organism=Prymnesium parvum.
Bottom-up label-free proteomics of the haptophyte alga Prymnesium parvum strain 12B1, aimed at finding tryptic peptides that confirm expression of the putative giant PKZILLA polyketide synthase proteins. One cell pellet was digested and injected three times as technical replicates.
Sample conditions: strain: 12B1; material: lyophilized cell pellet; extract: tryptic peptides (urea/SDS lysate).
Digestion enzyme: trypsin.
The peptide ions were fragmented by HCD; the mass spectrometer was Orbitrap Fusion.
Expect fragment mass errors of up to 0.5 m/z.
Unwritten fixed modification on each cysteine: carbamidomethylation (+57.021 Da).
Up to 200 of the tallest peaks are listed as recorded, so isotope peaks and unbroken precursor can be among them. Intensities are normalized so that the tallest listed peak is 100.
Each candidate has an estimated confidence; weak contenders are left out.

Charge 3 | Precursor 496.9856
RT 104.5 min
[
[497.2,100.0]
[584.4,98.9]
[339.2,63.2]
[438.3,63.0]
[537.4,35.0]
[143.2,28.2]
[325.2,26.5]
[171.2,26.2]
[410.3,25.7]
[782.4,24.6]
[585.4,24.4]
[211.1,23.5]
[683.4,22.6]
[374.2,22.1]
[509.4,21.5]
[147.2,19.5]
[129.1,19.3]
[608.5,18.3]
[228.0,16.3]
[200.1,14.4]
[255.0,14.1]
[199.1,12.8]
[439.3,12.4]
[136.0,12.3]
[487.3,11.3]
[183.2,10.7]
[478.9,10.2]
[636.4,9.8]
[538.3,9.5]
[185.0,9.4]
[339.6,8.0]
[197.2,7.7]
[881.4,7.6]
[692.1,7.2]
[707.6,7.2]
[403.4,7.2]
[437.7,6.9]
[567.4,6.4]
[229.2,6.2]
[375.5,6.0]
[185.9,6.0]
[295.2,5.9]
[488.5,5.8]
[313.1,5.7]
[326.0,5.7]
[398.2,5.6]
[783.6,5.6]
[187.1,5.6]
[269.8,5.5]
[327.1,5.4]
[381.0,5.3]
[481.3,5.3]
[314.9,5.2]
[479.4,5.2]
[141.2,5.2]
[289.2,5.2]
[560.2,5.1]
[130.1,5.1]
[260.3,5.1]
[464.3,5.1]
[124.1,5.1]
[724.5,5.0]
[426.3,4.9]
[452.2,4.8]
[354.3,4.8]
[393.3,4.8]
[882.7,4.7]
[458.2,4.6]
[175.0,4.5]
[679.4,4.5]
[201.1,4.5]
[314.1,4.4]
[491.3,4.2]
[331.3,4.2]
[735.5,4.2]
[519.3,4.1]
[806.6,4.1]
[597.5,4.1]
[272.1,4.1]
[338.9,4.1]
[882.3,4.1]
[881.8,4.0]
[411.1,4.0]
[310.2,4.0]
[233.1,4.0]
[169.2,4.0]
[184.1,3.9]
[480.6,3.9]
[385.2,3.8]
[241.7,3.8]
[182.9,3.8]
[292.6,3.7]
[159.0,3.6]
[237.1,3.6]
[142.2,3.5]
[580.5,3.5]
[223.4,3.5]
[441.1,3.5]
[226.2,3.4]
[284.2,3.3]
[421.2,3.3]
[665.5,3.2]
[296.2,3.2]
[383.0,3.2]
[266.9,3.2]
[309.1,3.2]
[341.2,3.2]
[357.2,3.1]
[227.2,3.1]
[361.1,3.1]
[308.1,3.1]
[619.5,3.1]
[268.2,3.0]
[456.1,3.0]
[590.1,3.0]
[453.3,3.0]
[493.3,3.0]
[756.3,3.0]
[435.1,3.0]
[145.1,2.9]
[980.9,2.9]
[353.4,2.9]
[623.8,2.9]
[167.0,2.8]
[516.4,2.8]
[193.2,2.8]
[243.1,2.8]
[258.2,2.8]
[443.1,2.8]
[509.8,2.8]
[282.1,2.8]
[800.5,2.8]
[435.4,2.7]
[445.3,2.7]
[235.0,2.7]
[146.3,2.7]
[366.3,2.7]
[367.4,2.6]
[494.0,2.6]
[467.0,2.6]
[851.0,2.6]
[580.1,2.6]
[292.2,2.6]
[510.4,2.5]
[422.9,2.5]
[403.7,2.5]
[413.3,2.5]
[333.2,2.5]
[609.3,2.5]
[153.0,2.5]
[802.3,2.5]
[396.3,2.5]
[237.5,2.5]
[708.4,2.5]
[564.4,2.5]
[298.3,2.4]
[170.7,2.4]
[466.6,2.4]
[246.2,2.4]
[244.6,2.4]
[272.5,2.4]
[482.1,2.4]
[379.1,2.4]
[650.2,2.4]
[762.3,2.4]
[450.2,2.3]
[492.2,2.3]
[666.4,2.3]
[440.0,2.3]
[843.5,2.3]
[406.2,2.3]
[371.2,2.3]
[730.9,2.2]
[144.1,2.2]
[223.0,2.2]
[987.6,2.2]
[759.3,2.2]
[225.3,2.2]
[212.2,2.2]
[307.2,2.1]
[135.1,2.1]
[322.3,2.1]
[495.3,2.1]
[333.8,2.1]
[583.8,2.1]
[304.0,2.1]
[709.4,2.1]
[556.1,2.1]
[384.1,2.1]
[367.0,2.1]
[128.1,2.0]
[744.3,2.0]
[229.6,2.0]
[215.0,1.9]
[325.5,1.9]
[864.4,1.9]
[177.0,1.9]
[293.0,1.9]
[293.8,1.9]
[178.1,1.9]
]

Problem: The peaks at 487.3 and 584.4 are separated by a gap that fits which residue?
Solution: They sit 97.1 apart, and that matches proline (P) (residue mass 97.1).

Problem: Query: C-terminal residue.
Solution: K (lysine).

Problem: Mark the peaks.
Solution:
147.2  y1
374.2  y3
487.3  y4
584.4  y5
683.4  y6
171.2  b2
509.4  b5
608.5  b6
806.6  b8
129.1  y1-H2O
143.2  a2
585.4  y5 13C
609.3  b6 13C

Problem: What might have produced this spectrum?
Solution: VAPLQVVVVPINLK
Chance of being right: 0.99

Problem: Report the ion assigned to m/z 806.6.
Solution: m/z 806.6, ion b8, the first 8 residues (VAPLQVVV), charge 1+.